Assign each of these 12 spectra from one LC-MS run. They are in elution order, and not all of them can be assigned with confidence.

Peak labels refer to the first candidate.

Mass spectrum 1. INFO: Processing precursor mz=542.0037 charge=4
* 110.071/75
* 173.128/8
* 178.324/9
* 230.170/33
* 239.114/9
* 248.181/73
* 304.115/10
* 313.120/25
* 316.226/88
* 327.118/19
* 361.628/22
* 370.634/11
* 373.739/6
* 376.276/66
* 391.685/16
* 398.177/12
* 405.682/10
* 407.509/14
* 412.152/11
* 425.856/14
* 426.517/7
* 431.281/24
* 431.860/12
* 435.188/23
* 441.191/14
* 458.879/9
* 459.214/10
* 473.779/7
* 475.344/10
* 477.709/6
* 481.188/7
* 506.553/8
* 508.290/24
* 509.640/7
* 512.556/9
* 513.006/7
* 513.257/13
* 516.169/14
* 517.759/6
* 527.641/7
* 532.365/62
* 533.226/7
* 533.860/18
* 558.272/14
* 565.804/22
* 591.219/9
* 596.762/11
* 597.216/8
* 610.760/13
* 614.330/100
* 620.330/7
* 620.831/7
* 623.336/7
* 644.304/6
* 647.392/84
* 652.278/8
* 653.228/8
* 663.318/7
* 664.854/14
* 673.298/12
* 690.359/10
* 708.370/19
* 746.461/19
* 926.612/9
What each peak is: 647.392: y4, 110.071: imm(H), 376.276: y1, 532.365: y3, 230.170: whole tag, 746.461: y5, 558.272: b4-H3PO4, 610.760: b10-H3PO4++, 673.298: b5-H3PO4, 405.682: b6-H3PO4++, 475.344: y2, 591.219: b9++, 620.831: y10-H2O++ 13C, 620.330: y10-H2O++, 477.709: b8-H3PO4++
Match: (tmt)-GS(ph)SDDHGSEHTVDGVK(tmt) (tentative) or (tmt)-GSS(ph)DDHGSEHTVDGVK(tmt) (tentative)
The fragments leave the site open.

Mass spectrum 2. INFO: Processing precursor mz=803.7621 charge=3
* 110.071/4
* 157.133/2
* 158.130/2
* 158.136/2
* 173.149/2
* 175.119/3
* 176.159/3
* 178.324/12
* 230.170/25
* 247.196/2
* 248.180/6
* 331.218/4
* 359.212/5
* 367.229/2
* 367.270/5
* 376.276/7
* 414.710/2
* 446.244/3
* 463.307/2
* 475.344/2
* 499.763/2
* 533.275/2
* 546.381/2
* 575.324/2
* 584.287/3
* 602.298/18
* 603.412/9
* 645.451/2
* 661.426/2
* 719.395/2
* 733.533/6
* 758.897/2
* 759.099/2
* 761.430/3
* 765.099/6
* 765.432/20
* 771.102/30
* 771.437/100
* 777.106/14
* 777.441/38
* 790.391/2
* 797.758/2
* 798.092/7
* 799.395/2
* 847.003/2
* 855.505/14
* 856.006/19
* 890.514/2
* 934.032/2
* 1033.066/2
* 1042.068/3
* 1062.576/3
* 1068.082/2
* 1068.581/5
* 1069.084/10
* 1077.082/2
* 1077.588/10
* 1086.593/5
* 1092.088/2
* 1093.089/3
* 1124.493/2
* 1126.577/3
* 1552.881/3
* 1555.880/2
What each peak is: 771.102: p-H3PO4+++, 230.170: whole tag, 856.006: y8++ 13C, 602.298: b4-H3PO4, 855.505: y8++, 603.412: y4++, 376.276: y1, 798.092: p-NH3+++, 733.533: y2, 367.270: y2++, 359.212: b1, 331.218: a1, 797.758: p-H2O+++, 890.514: y9-NH3++, 934.032: y10-NH3++
Match: (tmt)-Q(deam)S(ph)SSPYEDK(tmt)DK(tmt)K(tmt) (speculative)

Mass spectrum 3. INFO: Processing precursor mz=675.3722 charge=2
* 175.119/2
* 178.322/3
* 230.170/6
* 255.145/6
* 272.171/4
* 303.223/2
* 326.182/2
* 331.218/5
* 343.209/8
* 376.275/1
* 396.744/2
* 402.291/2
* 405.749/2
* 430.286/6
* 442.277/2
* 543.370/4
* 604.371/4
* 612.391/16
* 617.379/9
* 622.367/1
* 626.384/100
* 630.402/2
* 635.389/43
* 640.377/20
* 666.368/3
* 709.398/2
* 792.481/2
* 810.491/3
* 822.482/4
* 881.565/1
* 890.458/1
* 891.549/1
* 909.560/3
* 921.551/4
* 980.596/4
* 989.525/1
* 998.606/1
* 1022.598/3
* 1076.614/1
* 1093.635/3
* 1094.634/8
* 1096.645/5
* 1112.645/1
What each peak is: 626.384: p-H3PO4++, 640.377: y6, 612.391: b4-H3PO4, 343.209: y3, 255.145: y2-NH3, 430.286: b2, 230.170: whole tag, 331.218: b1, 980.596: b8-H3PO4, 272.171: y2, 543.370: b3, 921.551: y9-H3PO4, 822.482: y8-H3PO4, 909.560: b7-H3PO4, 666.368: p-H2O++, 810.491: b6-H3PO4, 709.398: y7-H3PO4, 326.182: y3-NH3, 175.119: y1, 442.277: y4, 402.291: a2, 303.223: a1, 622.367: y6-H2O, 890.458: b6-H2O, 989.525: b7-H2O
Match: (tmt)-TVIS(ph)PTVAPR (firm)
Elemental formula: C54[13C]4H102N14[15N]O19P | Matched intensity: 70% | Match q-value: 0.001 | Peptide ends: one end was not made by the enzyme | Residues the ladder does not order: P5-T6

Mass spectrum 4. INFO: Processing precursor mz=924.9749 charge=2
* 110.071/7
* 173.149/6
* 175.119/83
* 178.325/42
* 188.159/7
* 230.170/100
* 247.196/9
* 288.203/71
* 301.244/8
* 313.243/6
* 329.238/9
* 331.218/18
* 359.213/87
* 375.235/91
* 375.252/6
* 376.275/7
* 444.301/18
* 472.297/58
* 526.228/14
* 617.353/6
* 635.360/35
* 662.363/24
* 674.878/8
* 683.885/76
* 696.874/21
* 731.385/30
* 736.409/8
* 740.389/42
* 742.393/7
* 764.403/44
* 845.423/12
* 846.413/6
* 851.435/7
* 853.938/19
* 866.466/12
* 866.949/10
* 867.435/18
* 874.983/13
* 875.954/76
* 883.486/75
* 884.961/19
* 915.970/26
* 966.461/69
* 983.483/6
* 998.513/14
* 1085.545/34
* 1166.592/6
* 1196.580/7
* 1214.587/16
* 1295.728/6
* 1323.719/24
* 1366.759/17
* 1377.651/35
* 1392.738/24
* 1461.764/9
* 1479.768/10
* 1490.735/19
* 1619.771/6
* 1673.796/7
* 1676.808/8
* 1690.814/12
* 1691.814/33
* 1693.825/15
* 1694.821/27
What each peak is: 230.170: whole tag, 375.235: y3, 359.213: b1, 175.119: y1, 883.486: y5, 288.203: y2, 966.461: b6, 472.297: b2, 764.403: b4, 1377.651: y9, 635.360: b3, 1085.545: y7, 915.970: p-H2O++, 1323.719: b7, 662.363: b7++, 1490.735: y10, 331.218: a1, 444.301: a2, 1214.587: y8, 526.228: y4, 998.513: y6, 866.466: y5-NH3, 736.409: a4, 1196.580: y8-H2O, 851.435: b5, 617.353: b3-H2O, 1295.728: a7
Match: (tmt)-EIYESDK(tmt)C(triox)SIR (good)
Elemental formula: C72[13C]8H131N17[15N]2O28S | Matched intensity: 61% | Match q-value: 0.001 | Residues the ladder does not order: none

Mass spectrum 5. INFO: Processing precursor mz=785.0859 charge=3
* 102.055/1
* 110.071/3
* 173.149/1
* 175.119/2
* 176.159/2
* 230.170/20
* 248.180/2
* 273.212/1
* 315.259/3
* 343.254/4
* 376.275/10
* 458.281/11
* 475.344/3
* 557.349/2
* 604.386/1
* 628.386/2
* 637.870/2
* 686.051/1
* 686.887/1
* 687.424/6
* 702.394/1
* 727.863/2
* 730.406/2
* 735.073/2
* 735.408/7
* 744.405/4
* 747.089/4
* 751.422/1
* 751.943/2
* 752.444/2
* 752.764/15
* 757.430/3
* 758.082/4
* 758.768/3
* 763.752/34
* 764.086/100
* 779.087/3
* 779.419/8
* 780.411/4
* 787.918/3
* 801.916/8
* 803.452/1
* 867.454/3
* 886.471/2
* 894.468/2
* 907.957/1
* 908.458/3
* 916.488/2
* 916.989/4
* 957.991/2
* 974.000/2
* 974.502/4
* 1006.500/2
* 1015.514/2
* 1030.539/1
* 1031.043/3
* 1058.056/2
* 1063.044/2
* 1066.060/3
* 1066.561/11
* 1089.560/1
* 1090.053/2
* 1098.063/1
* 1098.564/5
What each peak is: 763.752: p-CH4SO+++, 230.170: whole tag, 458.281: b2, 376.275: y1, 779.419: p-H2O+++ 13C, 801.916: b10++, 687.424: y4-CH4SO, 744.405: b9++, 343.254: b1, 779.087: p-H2O+++, 315.259: a1, 475.344: y2, 757.430: b5, 557.349: b3, 628.386: b4, 886.471: b6, 1015.514: b7, 751.422: y4, 604.386: y3, 686.887: b8++, 102.055: imm(E)
Match: (tmt)-IDVAEEEK(tmt)DDM(ox)EVK(tmt) (fair)

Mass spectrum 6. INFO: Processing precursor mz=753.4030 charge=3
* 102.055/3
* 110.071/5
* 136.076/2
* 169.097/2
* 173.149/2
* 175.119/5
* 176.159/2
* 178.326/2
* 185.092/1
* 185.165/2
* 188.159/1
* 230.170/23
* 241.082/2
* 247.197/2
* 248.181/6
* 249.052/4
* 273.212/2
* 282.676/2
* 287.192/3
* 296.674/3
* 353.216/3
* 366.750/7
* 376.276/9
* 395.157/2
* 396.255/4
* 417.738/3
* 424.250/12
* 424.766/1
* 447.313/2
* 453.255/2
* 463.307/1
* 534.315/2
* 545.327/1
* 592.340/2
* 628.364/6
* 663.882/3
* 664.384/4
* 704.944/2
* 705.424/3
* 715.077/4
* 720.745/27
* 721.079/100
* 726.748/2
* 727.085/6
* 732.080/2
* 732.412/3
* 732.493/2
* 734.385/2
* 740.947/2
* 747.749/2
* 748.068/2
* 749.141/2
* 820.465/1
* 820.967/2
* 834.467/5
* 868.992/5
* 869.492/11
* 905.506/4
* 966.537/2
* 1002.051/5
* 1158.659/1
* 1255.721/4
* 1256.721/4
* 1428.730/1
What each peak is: 720.745: p-H3PO4+++, 230.170: whole tag, 424.250: b2, 869.492: y14-H3PO4++ 13C, 366.750: y4++, 628.364: y9-H3PO4++, 175.119: y1, 834.467: b6, 868.992: y14-H3PO4++, 110.071: imm(H), 664.384: y10-H3PO4++ 13C, 1256.721: y9-H3PO4 13C, 1255.721: y9-H3PO4, 396.255: a2, 905.506: b7, 417.738: b6++, 287.192: b1, 296.674: b4++, 663.882: y10-H3PO4++, 102.055: imm(E), 705.424: b5, 353.216: b5++, 592.340: b4, 820.967: y13-H3PO4++ 13C, 453.255: b7++, 732.493: y4, 820.465: y13-H3PO4++, 1428.730: b12-H3PO4, 545.327: y7++, 1158.659: y8-H3PO4
Match: (tmt)-GHPALQ(deam)APS(ph)LEDVTK(tmt)R (good)
Elemental formula: C90[13C]8H163N24[15N]2O32P | Matched intensity: 47% | Residues the ladder does not order: P3-A4, P8-S9, L10-D12, V13-K15

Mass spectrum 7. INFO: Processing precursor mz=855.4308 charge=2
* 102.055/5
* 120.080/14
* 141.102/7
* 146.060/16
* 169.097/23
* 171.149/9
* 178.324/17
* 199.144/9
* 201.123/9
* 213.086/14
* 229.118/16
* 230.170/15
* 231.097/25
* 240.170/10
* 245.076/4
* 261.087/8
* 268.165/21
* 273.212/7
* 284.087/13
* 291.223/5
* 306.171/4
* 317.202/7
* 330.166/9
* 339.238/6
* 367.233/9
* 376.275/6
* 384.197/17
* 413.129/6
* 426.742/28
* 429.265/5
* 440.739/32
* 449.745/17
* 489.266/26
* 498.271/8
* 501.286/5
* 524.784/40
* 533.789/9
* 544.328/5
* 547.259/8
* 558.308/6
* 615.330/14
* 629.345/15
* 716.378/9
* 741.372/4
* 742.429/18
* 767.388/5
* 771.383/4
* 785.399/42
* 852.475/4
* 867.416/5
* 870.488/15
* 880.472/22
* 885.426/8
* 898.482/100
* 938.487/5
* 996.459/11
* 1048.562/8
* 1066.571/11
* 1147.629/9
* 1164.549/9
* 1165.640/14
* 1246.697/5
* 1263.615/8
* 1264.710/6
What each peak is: 898.482: b7-H3PO4, 785.399: b6-H3PO4, 231.097: y2-H2O, 268.165: internal PAV, 230.170: whole tag, 629.345: b4, 1165.640: b10-H3PO4, 1066.571: b9-H3PO4, 996.459: b7, 1164.549: b9, 367.233: internal PAVV, 716.378: b5, 330.166: y3-H2O, 1263.615: b10, 317.202: b1, 1264.710: b11-H3PO4, 501.286: b3, 102.055: y1-H2O
Match: (tmt)-SPSQSS(ph)LPAVVVET (good)
Elemental formula: C68[13C]4H122N16[15N]O28P | Matched intensity: 38% | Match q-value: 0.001 | Peptide ends: one end was not made by the enzyme | Residues the ladder does not order: P2-S3, S6-L7, P8-A9, V11-T14

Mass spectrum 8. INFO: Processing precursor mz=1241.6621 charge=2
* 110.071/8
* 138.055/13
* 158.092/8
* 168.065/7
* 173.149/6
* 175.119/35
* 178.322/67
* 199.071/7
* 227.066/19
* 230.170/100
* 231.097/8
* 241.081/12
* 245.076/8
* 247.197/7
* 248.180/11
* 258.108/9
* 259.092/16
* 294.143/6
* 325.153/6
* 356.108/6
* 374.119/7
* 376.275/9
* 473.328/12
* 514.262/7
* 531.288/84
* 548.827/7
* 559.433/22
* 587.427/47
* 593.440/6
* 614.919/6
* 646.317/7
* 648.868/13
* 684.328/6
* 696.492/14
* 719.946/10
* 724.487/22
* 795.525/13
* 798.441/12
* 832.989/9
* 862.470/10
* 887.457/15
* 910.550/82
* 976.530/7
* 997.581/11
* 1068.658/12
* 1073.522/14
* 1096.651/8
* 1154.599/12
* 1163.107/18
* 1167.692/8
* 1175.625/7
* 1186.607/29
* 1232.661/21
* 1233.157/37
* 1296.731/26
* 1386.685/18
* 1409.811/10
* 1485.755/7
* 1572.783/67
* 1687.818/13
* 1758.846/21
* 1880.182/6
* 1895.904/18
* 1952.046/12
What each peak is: 230.170: whole tag, 531.288: y4, 910.550: b4, 1572.783: y14, 587.427: b1, 1233.157: p-NH3++, 175.119: y1, 1186.607: y10, 1296.731: b8, 724.487: b2, 559.433: a1, 1758.846: y16, 1232.661: p-H2O++, 1895.904: y17, 1386.685: y12, 887.457: y7, 696.492: a2, 1073.522: y9, 795.525: b3, 1687.818: y15, 798.441: b11++, 1952.046: b14, 1068.658: a6, 997.581: b5, 862.470: b12++, 1409.811: b9, 258.108: internal EQ, 1096.651: b6, 110.071: imm(H), 1167.692: b7, 158.092: y1-NH3, 514.262: y4-NH3, 646.317: y5, 1485.755: y13, 976.530: b14++
Match: (tmt)-K(tmt)HADSVAELGEQIDNLQ(deam)R (good)
Elemental formula: C100[13C]8H178N28[15N]2O36 | Matched intensity: 72% | Residues the ladder does not order: G10-E11, N15-Q17

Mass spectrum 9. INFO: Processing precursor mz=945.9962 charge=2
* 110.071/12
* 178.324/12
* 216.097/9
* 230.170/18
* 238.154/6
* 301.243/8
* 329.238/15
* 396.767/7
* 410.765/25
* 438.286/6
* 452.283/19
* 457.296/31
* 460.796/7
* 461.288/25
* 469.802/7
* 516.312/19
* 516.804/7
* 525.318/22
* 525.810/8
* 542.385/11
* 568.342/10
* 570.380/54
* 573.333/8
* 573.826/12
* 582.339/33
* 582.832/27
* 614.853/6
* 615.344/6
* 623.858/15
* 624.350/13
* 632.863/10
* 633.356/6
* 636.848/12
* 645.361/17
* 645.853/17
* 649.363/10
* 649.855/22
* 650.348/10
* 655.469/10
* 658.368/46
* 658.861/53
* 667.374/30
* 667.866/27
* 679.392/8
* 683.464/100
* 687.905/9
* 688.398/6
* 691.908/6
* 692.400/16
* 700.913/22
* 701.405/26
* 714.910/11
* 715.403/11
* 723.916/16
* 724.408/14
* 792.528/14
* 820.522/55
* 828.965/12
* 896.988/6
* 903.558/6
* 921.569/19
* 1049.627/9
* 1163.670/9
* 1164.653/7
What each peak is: 683.464: b4, 820.522: b5, 570.380: b3, 582.339: b8++, 457.296: b2, 667.374: b10-H3PO4++, 525.318: b7++, 921.569: b6, 516.312: b7-H2O++, 230.170: whole tag, 723.916: b11-H3PO4++, 623.858: b9-H2O++, 329.238: b1, 792.528: a5, 624.350: b9-NH3++, 110.071: imm(H), 573.826: b8-NH3++, 542.385: a3, 632.863: b9++, 655.469: a4, 1049.627: b7, 1163.670: b8, 216.097: y2-H2O, 301.243: a1, 573.333: b8-H2O++, 516.804: b7-NH3++, 903.558: b6-H2O
Match: (tmt)-VQLLHTQNTS(ph)LINT (fair) or (tmt)-VQLLHTQNT(ph)SLINT (speculative)
The fragments leave the site open.

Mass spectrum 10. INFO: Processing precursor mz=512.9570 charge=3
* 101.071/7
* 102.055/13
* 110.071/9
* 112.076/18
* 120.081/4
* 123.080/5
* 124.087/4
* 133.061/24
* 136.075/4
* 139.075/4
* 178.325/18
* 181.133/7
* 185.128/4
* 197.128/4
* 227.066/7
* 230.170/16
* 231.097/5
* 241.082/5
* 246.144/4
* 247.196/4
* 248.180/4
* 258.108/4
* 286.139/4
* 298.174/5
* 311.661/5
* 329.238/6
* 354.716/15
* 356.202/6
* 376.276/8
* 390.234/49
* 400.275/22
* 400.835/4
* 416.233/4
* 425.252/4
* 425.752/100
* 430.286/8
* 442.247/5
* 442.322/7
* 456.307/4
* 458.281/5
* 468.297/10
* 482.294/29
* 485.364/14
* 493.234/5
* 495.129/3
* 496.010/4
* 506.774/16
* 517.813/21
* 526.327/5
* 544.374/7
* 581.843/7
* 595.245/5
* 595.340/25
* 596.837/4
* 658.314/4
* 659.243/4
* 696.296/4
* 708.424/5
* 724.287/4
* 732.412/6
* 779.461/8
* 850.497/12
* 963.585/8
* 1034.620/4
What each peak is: 425.752: b6++, 390.234: b5++, 482.294: b7++, 595.340: b3, 133.061: y1, 517.813: b8++, 230.170: whole tag, 354.716: b4++, 102.055: imm(E), 850.497: b6, 110.071: imm(H), 963.585: b7, 430.286: a2, 779.461: b5, 101.071: imm(Q), 581.843: b9++, 329.238: b1, 298.174: b3++, 708.424: b4, 458.281: b2, 1034.620: b8, 258.108: internal QE, 246.144: y2, 185.128: internal IA
Match: (tmt)-VEHIAALAQELN (firm)
Elemental formula: C65[13C]4H114N17[15N]O21 | Matched intensity: 60% | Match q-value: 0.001 | Peptide ends: one end was not made by the enzyme | Residues the ladder does not order: none

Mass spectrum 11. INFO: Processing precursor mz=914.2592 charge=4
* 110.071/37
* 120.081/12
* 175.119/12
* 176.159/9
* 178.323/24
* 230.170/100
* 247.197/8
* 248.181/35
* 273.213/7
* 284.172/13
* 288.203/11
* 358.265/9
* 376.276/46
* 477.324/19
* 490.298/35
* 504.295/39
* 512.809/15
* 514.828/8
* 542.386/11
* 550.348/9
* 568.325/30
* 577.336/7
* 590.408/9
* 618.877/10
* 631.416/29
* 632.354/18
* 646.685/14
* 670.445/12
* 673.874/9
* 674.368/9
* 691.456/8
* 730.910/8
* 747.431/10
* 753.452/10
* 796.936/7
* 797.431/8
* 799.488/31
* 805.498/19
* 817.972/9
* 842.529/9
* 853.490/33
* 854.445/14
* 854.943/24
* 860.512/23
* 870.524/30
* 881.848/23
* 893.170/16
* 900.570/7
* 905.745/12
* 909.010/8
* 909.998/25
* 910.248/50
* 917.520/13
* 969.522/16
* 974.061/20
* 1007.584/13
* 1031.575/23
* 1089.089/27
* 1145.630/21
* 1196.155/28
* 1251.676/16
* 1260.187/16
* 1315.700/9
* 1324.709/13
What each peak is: 230.170: whole tag, 910.248: p-NH3++++ 13C, 376.276: y1, 504.295: b7++, 110.071: imm(H), 853.490: y11++, 799.488: b5, 568.325: b8++, 870.524: b6, 631.416: y7++, 1196.155: y17++, 1089.089: y15++, 909.998: p-NH3++++, 854.943: b13++ 13C, 1031.575: y14++, 1145.630: y16++, 974.061: y13++, 805.498: y5, 477.324: y2, 632.354: b9++, 1251.676: y18-NH3++, 1260.187: y18++, 854.445: b13++, 1007.584: b7, 917.520: y12++, 670.445: b4, 542.386: b3, 753.452: y9++, 1315.700: y19-NH3++, 674.368: b10-NH3++, 817.972: y10++, 358.265: y1-H2O, 842.529: a6, 673.874: b10-H2O++, 590.408: y3, 797.431: b12++ 13C, 909.010: y12-NH3++, 730.910: b11-NH3++, 691.456: y4, 796.936: b12++
Match: K(tmt)ALQEAHQQTLDDLQAEEDK(tmt)VNTLTK(tmt) (firm)
Elemental formula: C149[13C]12H268N39[15N]3O53 | Matched intensity: 71% | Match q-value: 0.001 | Residues the ladder does not order: K1-L3, E18-D19, K20-V21

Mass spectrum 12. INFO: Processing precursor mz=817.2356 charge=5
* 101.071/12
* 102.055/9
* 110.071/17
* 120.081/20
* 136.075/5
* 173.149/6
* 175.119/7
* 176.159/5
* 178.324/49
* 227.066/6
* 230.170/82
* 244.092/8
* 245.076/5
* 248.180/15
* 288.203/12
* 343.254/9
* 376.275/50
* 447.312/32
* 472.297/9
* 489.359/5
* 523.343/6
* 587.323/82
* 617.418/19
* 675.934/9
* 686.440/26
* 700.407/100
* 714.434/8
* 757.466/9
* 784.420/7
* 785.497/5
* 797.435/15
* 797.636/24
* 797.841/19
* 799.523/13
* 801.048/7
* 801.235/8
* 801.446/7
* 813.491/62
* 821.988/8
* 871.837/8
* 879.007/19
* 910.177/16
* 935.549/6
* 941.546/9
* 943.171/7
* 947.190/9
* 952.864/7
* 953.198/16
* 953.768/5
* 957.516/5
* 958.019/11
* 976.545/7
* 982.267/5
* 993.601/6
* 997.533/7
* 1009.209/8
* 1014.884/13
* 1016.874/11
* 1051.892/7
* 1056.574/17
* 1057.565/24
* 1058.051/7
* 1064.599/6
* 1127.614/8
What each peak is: 700.407: b4, 230.170: whole tag, 587.323: b3, 813.491: b5, 376.275: y1, 447.312: y2, 686.440: y5-H3PO4, 797.636: p-H3PO4^5 13C, 617.418: y4, 797.841: p-H3PO4^5 13C2, 879.007: y12-H3PO4++, 110.071: imm(H), 1056.574: b7, 797.435: p-H3PO4^5, 799.523: y6-H3PO4, 101.071: imm(Q), 472.297: b2, 675.934: y9-H3PO4++, 343.254: b1, 757.466: y10-H3PO4++, 941.546: b6, 102.055: imm(E), 1009.209: y20+++, 821.988: y11-H3PO4++, 244.092: internal QD, 1127.614: b8, 997.533: b19+++, 784.420: y5, 227.066: internal ED-H2O, 935.549: y13-H3PO4++, 993.601: y8-H3PO4, 785.497: a5, 245.076: internal ED, 136.075: imm(Y)
Match: (tmt)-LEDLLQDAQDEK(tmt)EQLNEYK(tmt)GHLS(ph)GLAK(tmt) via the M+1 peak (fair) or (tmt)-LEDLLQDAQDEK(tmt)EQ(deam)LNEYK(tmt)GHLS(ph)GLAK(tmt) (speculative) or (tmt)-LEDLLQDAQ(deam)DEK(tmt)EQLNEYK(tmt)GHLS(ph)GLAK(tmt) (speculative)
Either deamidation, or the instrument picked a heavier isotope.

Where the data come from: The sample is from Mus musculus. Sample details: strain: C57BL/6J; material: quadriceps muscle; extract: TiO2 phosphopeptide enrichment (acetyl-lysine flow-through); sex: female; mixed groups: young, aged, aged + Corylin, pooled reference. Cleavage enzyme: trypsin. Acquisition instrument: Orbitrap Fusion Lumos.